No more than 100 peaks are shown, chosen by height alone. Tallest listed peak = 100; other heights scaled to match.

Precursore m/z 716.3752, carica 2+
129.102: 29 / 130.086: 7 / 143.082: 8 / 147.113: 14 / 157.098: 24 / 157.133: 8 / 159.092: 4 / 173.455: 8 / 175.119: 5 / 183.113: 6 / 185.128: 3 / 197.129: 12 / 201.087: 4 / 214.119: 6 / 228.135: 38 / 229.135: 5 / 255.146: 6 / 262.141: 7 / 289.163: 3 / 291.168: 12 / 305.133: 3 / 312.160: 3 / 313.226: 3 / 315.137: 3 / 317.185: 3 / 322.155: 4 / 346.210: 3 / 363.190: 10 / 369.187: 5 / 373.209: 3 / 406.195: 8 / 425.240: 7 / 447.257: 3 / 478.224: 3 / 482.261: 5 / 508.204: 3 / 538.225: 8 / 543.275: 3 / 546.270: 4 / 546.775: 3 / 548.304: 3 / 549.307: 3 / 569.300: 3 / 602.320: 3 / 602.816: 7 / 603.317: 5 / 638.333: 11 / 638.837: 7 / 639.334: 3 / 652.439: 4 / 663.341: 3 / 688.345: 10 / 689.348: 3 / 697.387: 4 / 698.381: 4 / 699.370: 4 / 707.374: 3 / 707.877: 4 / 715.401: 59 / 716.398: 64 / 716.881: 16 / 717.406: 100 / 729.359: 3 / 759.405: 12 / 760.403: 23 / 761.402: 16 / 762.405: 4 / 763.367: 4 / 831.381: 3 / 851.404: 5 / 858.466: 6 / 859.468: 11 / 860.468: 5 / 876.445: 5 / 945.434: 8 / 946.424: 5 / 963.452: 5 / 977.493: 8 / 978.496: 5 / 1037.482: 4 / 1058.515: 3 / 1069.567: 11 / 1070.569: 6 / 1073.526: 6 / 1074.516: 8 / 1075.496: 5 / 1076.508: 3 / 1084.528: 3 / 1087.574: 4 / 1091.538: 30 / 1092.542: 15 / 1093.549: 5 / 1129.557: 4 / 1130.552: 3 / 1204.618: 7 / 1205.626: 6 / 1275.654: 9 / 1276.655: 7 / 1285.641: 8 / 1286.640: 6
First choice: GVAINTLREDTDK
Probability: 0.99
Formula: C59H102N18O23
Intensity explained: 37%
Source protein: Outer membrane protein, OMP85 family (HMPREF0397_1768, D5REY3)
Protein's organism: Fusobacterium nucleatum
Measured neutral mass: 1430.736 Da
Stretches of unproven order: G1-V2, R8-D10
Annotation: 147.11: y1, 262.14: y2, 363.19: y3, 763.37: y6, 876.45: y7, 977.49: y8, 1091.54: y9, 546.27: y9++, 1204.62: y10, 602.82: y10++, 1275.65: y11, 638.33: y11++, 157.10: b2, 228.14: b3, 1069.57: b10, 1285.64: b12, 130.09: y1-NH3, 1073.53: y9-H2O, 1074.52: y9-NH3, 129.10: a2, 707.37: prec-H2O++, 157.13: internal AI-CO, 185.13: internal AI, 546.78: y9++ M+1, 603.32: y10++ M+1, 638.84: y11++ M+1, 639.33: y11++ M+2, 707.88: prec-H2O++ M+1, 978.50: y8 M+1, 1070.57: b10 M+1, 1092.54: y9 M+1, 1093.55: y9 M+2, 1205.63: y10 M+1, 1276.66: y11 M+1, 1286.64: b12 M+1

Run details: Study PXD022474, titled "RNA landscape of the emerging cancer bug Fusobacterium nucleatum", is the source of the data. Sample organism: Fusobacterium nucleatum subsp. nucleatum ATCC 23726. Sample conditions: strain: ATCC 23726. Proteins were proteolysed with trypsin. Fragmentation by HCD; spectra measured on Orbitrap Fusion.